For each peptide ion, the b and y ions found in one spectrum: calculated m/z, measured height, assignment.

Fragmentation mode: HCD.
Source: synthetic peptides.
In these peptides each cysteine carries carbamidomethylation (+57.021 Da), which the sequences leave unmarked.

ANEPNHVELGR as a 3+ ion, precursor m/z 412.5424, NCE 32
• (175.119 16%) [y1]
• (186.087 52%) [b2]
• (232.140 23%) [y2]
• (315.130 6%) [b3]
• (345.224 52%) [y3]
• (355.701 61%) [y6++]
• (412.722 37%) [y7++]
• (461.249 47%) [y8++]
• (474.267 100%) [y4]
• (525.770 1%) [y9++]
• (573.336 99%) [y5]
• (582.791 5%) [y10++]
• (710.394 50%) [y6]
• (824.437 23%) [y7]
• (921.490 16%) [y8]

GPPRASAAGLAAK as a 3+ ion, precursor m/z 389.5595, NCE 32
• (145.097 1%) [y3++]
• (147.113 31%) [y1]
• (155.081 20%) [b2]
• (204.621 1%) [b4++]
• (218.150 29%) [y2]
• (283.656 1%) [b6++]
• (289.187 20%) [y3]
• (319.174 1%) [b7++]
• (354.693 1%) [b8++]
• (383.204 1%) [b9++]
• (402.271 3%) [y4]
• (408.235 2%) [b4]
• (458.272 2%) [y10++]
• (459.293 15%) [y5]
• (479.272 1%) [b5]
• (506.799 100%) [y11++]
• (530.330 8%) [y6]
• (555.325 2%) [y12++]
• (566.305 3%) [b6]
• (601.367 2%) [y7]
• (637.342 8%) [b7]
• (688.399 1%) [y8]
• (708.379 4%) [b8]
• (759.436 4%) [y9]
• (765.400 5%) [b9]
• (878.484 1%) [b10]

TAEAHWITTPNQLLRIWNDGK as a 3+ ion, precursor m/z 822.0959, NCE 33
• (147.113 25%) [y1]
• (173.092 31%) [b2]
• (204.134 100%) [y2]
• (302.135 27%) [b3]
• (319.161 21%) [y3]
• (373.172 13%) [b4]
• (433.204 23%) [y4]
• (510.231 68%) [b5]
• (619.283 16%) [y5]
• (696.310 53%) [b6]
• (727.399 43%) [y12++]
• (777.923 10%) [y13++]
• (809.394 30%) [b7]
• (828.447 20%) [y14++]
• (884.989 27%) [y15++]
• (888.469 13%) [y7]
• (910.442 13%) [b8]
• (978.029 30%) [y16++]
• (1001.553 15%) [y8]
• (1011.489 13%) [b9]
• (1082.077 6%) [y18++]
• (1114.637 10%) [y9]
• (1453.791 32%) [y12]
• (1655.886 6%) [y14]

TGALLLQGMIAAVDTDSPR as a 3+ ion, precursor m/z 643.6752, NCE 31
• (159.076 18%) [b2]
• (175.119 31%) [y1]
• (230.114 28%) [b3]
• (343.198 7%) [b4]
• (359.204 26%) [y3]
• (456.282 22%) [b5]
• (474.231 12%) [y4]
• (575.278 51%) [y5]
• (690.305 100%) [y6]
• (789.374 39%) [y7]
• (885.486 37%) [b9]
• (931.448 46%) [y9]
• (998.570 11%) [b10]

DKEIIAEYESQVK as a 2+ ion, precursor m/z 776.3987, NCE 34
• (147.113 15%) [y1]
• (244.129 51%) [b2]
• (246.181 20%) [y2]
• (373.172 100%) [b3]
• (374.240 10%) [y3]
• (461.272 60%) [y4]
• (477.232 6%) [y8++]
• (486.256 55%) [b4]
• (590.314 24%) [y5]
• (590.316 24%) [y10++]
• (599.340 10%) [b5]
• (670.377 3%) [b6]
• (753.378 38%) [y6]
• (799.420 6%) [b7]
• (882.420 31%) [y7]
• (953.457 87%) [y8]
• (1066.542 80%) [y9]
• (1179.626 32%) [y10]
• (1308.668 24%) [y11]

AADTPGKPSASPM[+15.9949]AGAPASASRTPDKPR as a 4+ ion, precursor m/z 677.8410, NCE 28
• (143.081 8%) [b2]
• (175.119 1%) [y1]
• (258.108 10%) [b3]
• (272.172 1%) [y2]
• (359.156 25%) [b4]
• (400.267 8%) [y3]
• (428.234 8%) [y12+++]
• (448.727 1%) [b10++]
• (451.913 1%) [y13+++]
• (456.209 1%) [b5]
• (492.243 1%) [b11++]
• (494.599 1%) [y15+++]
• (513.230 1%) [b6]
• (540.770 1%) [b12++]
• (543.611 1%) [y16+++]
• (557.802 1%) [y10++]
• (575.962 100%) [y17+++]
• (593.320 1%) [y11++]
• (604.972 6%) [y18+++]
• (612.346 1%) [y5]
• (614.287 3%) [b13++]
• (641.325 2%) [b7]
• (641.847 35%) [y12++]
• (649.806 2%) [b14++]
• (677.365 6%) [y13++]
• (678.317 15%) [b15++]
• (690.013 4%) [y21+++]
• (705.876 23%) [y14++]
• (713.835 1%) [b16++]
• (732.711 1%) [y22+++]
• (741.395 22%) [y15++]
• (751.718 3%) [y23+++]
• (784.069 49%) [y24+++]
• (814.912 7%) [y16++]
• (817.752 5%) [y25+++]
• (825.410 1%) [b9]
• (841.396 1%) [b19++]
• (856.094 8%) [y26+++]
• (863.439 6%) [y17++]
• (879.773 1%) [y27+++]
• (896.447 2%) [b10]
• (906.955 1%) [y18++]
• (942.473 1%) [y19++]
• (983.479 15%) [b11]
• (985.989 1%) [y20++]
• (998.481 1%) [b22++]
• (1034.516 4%) [y21++]
• (1426.663 1%) [b16]